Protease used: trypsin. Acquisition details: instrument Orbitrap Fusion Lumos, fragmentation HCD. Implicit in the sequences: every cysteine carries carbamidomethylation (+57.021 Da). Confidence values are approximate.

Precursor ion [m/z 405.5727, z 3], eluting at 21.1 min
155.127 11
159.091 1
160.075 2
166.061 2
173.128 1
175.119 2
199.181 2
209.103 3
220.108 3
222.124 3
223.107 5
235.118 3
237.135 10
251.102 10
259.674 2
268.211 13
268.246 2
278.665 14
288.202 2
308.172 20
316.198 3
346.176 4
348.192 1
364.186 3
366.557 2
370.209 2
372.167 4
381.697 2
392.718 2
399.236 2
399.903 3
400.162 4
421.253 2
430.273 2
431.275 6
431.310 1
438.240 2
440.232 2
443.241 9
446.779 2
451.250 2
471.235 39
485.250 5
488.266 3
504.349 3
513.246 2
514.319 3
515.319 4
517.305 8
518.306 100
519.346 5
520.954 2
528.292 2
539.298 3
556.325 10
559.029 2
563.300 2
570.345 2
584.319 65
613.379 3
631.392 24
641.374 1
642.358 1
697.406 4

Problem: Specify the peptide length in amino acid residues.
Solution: The peptide is 10 residues long.

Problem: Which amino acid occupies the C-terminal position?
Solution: Lysine, i.e. K.

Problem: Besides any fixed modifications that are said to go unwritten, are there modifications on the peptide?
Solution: Yes. The peptide carries the following: a heavy SILAC label on K10.

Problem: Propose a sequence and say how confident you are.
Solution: VHAYIISYLK[+8.0142]
ID confidence: 99%
Also possible: none

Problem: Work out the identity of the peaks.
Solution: 155.127 y1 | 209.103 int(HA) | 223.107 int(SY-CO) | 237.135 b2 | 251.102 int(SY) | 268.211 y2 | 308.172 b3 | 316.198 y5²⁺ | 346.176 int(ISY-H2O) | 348.192 int(AYI) | 364.186 int(ISY) | 372.167 int(HAY) | 392.718 b7²⁺ | 431.275 y3 | 443.241 a4 | 471.235 b4 | 485.250 int(HAYI) | 518.306 y4 | 556.325 a5 | 584.319 b5 | 613.379 y5-H2O | 631.392 y5 | 697.406 b6